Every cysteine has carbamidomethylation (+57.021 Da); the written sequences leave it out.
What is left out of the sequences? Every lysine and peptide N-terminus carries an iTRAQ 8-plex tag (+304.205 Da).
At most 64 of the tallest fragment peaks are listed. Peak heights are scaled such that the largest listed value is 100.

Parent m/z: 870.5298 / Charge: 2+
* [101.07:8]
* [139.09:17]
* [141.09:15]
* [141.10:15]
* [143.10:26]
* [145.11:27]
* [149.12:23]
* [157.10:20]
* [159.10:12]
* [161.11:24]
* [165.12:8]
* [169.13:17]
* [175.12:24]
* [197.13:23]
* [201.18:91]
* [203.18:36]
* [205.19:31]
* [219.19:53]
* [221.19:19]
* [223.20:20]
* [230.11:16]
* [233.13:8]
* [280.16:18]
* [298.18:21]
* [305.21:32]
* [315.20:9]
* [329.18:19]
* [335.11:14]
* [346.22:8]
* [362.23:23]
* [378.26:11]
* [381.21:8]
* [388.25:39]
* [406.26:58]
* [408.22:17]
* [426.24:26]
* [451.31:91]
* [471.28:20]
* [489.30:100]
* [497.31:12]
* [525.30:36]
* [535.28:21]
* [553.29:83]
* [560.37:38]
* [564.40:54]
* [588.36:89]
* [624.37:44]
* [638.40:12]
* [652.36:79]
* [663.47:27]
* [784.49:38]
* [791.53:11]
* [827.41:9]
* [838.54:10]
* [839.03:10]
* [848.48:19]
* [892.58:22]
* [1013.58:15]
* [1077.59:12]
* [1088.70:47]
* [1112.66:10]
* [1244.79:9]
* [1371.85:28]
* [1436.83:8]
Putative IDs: {"TM(+15.99)VPVTQVLK": "99%"}
Explained intensity: 53% | Backbone bonds with an ion: 8 of 9 | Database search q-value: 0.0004 | Protein match: Heat shock protein 70 (PTTT1_LOCUS41371, A0A8J9TAQ6) | Residues: 403-412 | Organism: Phaeodactylum tricornutum | Precursor neutral mass: 1739.045 Da | Order taken from the database: P4-V5
What each peak is:
* [101.07:8] immonium Q
* [139.09:17] n/a
* [141.09:15] n/a
* [141.10:15] n/a
* [143.10:26] n/a
* [145.11:27] n/a
* [149.12:23] n/a
* [157.10:20] n/a
* [159.10:12] n/a
* [161.11:24] n/a
* [165.12:8] n/a
* [169.13:17] n/a
* [175.12:24] n/a
* [197.13:23] n/a
* [201.18:91] n/a
* [203.18:36] n/a
* [205.19:31] n/a
* [219.19:53] n/a
* [221.19:19] n/a
* [223.20:20] n/a
* [230.11:16] n/a
* [233.13:8] n/a
* [280.16:18] internal-PVT-18
* [298.18:21] internal-PVT
* [305.21:32] intact tag
* [315.20:9] n/a
* [329.18:19] internal-VTQ
* [335.11:14] n/a
* [346.22:8] n/a
* [362.23:23] n/a
* [378.26:11] a1
* [381.21:8] n/a
* [388.25:39] n/a
* [406.26:58] b1
* [408.22:17] n/a
* [426.24:26] n/a
* [451.31:91] y1
* [471.28:20] n/a
* [489.30:100] b2-64
* [497.31:12] n/a
* [525.30:36] a2
* [535.28:21] b2-18
* [553.29:83] b2
* [560.37:38] n/a
* [564.40:54] y2
* [588.36:89] b3-64
* [624.37:44] a3
* [638.40:12] n/a
* [652.36:79] b3
* [663.47:27] y3
* [784.49:38] b5-64
* [791.53:11] y4
* [827.41:9] n/a
* [838.54:10] n/a
* [839.03:10] n/a
* [848.48:19] b5
* [892.58:22] y5
* [1013.58:15] n/a
* [1077.59:12] b7
* [1088.70:47] y7
* [1112.66:10] b8-64
* [1244.79:9] n/a
* [1371.85:28] n/a
* [1436.83:8] n/a

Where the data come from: The specimen is from Phaeodactylum tricornutum. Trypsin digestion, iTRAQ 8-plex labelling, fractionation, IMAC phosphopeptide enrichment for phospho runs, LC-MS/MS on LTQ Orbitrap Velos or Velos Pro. Recorded for this sample: material: cells. Proteins were proteolysed with trypsin. For these measurements the instrument was LTQ Orbitrap Velos.